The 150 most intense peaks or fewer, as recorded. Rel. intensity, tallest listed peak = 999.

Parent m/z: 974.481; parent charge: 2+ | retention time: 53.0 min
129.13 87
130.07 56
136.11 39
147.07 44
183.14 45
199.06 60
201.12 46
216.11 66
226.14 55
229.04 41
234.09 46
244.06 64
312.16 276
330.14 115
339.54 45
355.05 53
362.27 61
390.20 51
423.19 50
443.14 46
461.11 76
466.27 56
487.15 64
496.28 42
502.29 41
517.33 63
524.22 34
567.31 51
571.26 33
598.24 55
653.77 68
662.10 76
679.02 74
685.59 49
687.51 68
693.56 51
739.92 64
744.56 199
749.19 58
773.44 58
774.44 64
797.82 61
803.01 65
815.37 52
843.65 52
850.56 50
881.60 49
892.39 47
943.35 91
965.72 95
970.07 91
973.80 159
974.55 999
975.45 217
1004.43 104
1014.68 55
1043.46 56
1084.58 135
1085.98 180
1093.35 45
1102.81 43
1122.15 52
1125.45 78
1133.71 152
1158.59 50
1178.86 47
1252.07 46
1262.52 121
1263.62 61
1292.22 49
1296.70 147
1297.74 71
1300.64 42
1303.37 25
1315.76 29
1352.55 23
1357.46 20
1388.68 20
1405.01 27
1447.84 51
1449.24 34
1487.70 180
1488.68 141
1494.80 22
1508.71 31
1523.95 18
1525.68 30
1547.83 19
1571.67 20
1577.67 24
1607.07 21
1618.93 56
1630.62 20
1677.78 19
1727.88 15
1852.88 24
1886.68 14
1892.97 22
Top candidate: ISEMPQEETELTVVQSK
How sure: 0.99
Mods: none
Elemental formula: C82H138N20O32S
Monoisotopic mass: 1946.9507 Da
Bonds covered: 11 of 16
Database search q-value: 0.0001
Peak identities:
m/z 147.07: y1
m/z 234.09: y2
m/z 362.27: y3
m/z 774.44: y7
m/z 1004.43: y9
m/z 1133.71: y10
m/z 567.31: y10^2
m/z 1262.52: y11
m/z 1487.70: y13
m/z 744.56: y13^2
m/z 1618.93: y14
m/z 201.12: b2
m/z 330.14: b3
m/z 815.37: b7
m/z 1388.68: b12
m/z 129.13: y1-18
m/z 216.11: y2-18
m/z 183.14: b2-18
m/z 312.16: b3-18
m/z 965.72: p-18^2
m/z 1263.62: y11 isotope
m/z 1488.68: y13 isotope

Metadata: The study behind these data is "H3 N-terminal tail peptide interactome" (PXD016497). Taxon: Xenopus laevis. The enzyme used for digestion was trypsin. The measurements used Orbitrap Fusion as the mass spectrometer and HCD for fragmentation. Fragment masses are of low resolution, good to about 0.5 m/z.